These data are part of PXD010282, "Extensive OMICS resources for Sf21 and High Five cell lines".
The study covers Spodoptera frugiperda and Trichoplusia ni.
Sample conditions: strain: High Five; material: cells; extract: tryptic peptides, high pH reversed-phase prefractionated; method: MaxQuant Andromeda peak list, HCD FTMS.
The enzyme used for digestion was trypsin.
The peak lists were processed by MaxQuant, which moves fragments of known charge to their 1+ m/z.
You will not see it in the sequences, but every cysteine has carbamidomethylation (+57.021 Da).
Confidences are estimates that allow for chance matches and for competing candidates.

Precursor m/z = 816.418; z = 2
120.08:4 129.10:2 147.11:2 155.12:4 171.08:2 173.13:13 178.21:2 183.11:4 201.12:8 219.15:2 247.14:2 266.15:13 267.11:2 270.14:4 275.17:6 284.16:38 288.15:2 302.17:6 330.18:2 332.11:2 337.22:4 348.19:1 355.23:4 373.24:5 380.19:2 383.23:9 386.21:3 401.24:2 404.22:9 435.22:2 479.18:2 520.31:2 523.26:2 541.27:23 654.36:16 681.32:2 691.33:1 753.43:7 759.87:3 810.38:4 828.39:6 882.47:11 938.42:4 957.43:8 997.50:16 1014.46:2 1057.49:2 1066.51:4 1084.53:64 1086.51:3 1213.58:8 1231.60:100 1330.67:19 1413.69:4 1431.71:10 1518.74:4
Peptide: LSTVFSDEVLHEGAK 0.99
Elemental formula: C72H114N18O25; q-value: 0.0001; Source protein: Maternal protein tudor-like isoform X1 (LOC113498000, A0A7E5VZE7); Position in protein: 2108-2122; Observed mass: 1630.821 Da; Order not fixed by the main ion series: G13-A14
Assigned peaks:
147.11 → y1+
275.17 → y3+
404.22 → y4+
541.27 → y5+
654.36 → y6+
753.43 → y7+
882.47 → y8+
997.50 → y9+
1084.53 → y10+
1231.60 → y11+
1330.67 → y12+
1431.71 → y13+
1518.74 → y14+
759.87 → y14++
201.12 → b2+
302.17 → b3+
401.24 → b4+
129.10 → y1-H2O+
386.21 → y4-H2O+
523.26 → y5-H2O+
1066.51 → y10-H2O+
1213.58 → y11-H2O+
1413.69 → y13-H2O+
183.11 → b2-H2O+
284.16 → b3-H2O+
383.23 → b4-H2O+
173.13 → a2+
373.24 → a4+
219.15 → internal-VF-CO
247.14 → internal-VF
267.11 → internal-HE
270.14 → internal-STV-H2O
288.15 → internal-STV
330.18 → internal-TVF-H2O
348.19 → internal-TVF
380.19 → internal-LHE
435.22 → internal-STVF
479.18 → internal-FSDE
120.08 → immonium F